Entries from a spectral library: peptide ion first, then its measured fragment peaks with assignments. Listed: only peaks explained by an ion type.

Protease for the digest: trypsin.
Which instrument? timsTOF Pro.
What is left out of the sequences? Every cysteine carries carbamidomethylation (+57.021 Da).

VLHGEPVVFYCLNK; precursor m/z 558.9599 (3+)
536.280, 999 <b5>
732.402, 794 <b7>
697.335, 660 <y5>
844.400, 586 <y6>
633.337, 442 <b6>
534.268, 386 <y4>
831.471, 318 <b8>
943.469, 275 <y7>
471.168, 214 <int FYC>
350.218, 200 <b3>
317.168, 151 <b6(2+)>
421.180, 134 <int HGEP>
374.239, 103 <y3>
308.172, 96 <int LHG>
508.286, 84 <a5>
324.101, 75 <int YC>
704.405, 66 <a7>
324.127, 65 <int HGE>
803.479, 55 <a8>
827.375, 39 <y6-NH3>
Confidence: almost certain

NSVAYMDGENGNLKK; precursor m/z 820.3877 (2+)
1639.769, 999 <prec>
974.490, 344 <y9>
859.459, 221 <y8>
1105.520, 188 <y10>
1438.687, 180 <y13>
670.310, 166 <y12(2+)>
1268.587, 140 <y11>
1339.631, 126 <y12>
673.403, 109 <y6>
301.152, 92 <b3>
544.764, 75 <y10-NH3(2+)>
802.455, 68 <y7>
661.810, 67 <y12-NH3(2+)>
416.142, 66 <int DGEN>
747.336, 53 <b14(2+)>
763.365, 52 <y14(2+)>
559.346, 51 <y5>
284.126, 49 <b3-NH3>
283.137, 47 <b3-H2O>
648.278, 42 <b6-H2O>
781.311, 41 <b7>
Confidence: almost certain